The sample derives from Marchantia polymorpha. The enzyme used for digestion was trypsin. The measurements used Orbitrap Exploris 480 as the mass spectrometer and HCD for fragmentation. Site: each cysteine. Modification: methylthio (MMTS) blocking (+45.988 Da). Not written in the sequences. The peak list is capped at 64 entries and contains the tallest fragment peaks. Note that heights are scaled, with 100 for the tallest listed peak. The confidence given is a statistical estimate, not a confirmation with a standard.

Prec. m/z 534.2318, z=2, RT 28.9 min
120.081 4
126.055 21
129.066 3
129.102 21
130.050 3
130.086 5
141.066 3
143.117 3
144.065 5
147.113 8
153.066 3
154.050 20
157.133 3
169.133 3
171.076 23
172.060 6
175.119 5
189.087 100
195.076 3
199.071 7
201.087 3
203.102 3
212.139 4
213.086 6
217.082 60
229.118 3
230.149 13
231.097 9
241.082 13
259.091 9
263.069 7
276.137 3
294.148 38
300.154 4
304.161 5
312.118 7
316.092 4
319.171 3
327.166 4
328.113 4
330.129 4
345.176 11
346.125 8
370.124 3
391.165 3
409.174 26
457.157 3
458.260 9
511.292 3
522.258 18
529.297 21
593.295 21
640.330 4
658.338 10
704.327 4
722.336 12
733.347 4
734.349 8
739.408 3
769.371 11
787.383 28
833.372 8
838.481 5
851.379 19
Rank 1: SEEEALDM(+15.99)K (confidence 99%)
Modifications: oxidation on M8; Molecular formula: C42H70N10O20S; Monoisotopic mass: 1066.4489 Da; Matched intensity: 74%; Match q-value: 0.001; Organism: Marchantia polymorpha; Cleavage: one end was not made by the enzyme
Fragment assignments:
  147.113 y(1) +K
  294.148 y(2) +M(+15.99)
  409.174 y(3) +D
  522.258 y(4) +L
  593.295 y(5) +A
  722.336 y(6) +E
  851.379 y(7) +E
  217.082 b(2) +SE
  346.125 b(3) +E
  129.102 y(1)-H2O
  130.086 y(1)-NH3
  230.149 y(2)-CH4SO
  276.137 y(2)-H2O
  345.176 y(3)-CH4SO
  391.165 y(3)-H2O
  458.260 y(4)-CH4SO
  529.297 y(5)-CH4SO
  658.338 y(6)-CH4SO
  704.327 y(6)-H2O
  787.383 y(7)-CH4SO
  833.372 y(7)-H2O
  199.071 b(2)-H2O
  328.113 b(3)-H2O
  457.157 b(4)-H2O
  189.087 a(2)
  201.087 int. EA
  229.118 int. LD
  231.097 int. EE-CO
  241.082 int. EE-H2O
  259.091 int. EE
  263.069 int. DM(+15.99)
  300.154 int. ALD
  312.118 int. EEA-H2O
  330.129 int. EEA